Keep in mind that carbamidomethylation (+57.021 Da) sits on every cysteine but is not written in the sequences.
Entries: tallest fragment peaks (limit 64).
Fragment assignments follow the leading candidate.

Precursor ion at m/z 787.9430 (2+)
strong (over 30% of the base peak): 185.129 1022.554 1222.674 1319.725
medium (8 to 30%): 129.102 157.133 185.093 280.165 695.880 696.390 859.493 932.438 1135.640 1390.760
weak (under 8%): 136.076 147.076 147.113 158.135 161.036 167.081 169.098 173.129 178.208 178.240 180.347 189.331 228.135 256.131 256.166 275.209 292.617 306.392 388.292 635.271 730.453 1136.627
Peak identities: 147.113 -> y1; 275.209 -> y2; 388.292 -> y3; 730.453 -> y6; 859.493 -> y7; 1022.554 -> y8; 1135.640 -> y9; 1222.674 -> y10; 1319.725 -> y11; 1390.760 -> y12; 695.880 -> y12++; 185.129 -> b2; 256.166 -> b3; 129.102 -> y1-H2O; 157.133 -> a2; 167.081 -> PS-H2O internal; 169.098 -> AP internal; 185.093 -> PS internal; 228.135 -> NL internal; 256.131 -> APS internal; 136.076 -> imm. Y; 158.135 -> a2 isotope
Best hit: AIAPSIYENLDIKK 0.99
Modifications: none
Theoretical neutral mass: 1573.8716 Da
Error: -0.1 ppm
Bond coverage: 10 of 13
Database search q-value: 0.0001
Measured neutral mass: 1573.871 Da

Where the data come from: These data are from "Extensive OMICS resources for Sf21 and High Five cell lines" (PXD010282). Organisms in this study: Spodoptera frugiperda and Trichoplusia ni. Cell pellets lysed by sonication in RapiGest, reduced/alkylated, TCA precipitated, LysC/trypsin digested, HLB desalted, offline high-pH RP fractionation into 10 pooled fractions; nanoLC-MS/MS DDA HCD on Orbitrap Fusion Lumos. Experimental condition: strain: High Five; material: cells; extract: tryptic peptides, high pH reversed-phase prefractionated; method: MaxQuant Andromeda peak list, HCD FTMS. The peptides result from digestion with trypsin. Fragment m/z values are singly charged equivalents where a charge could be assigned, and as recorded otherwise.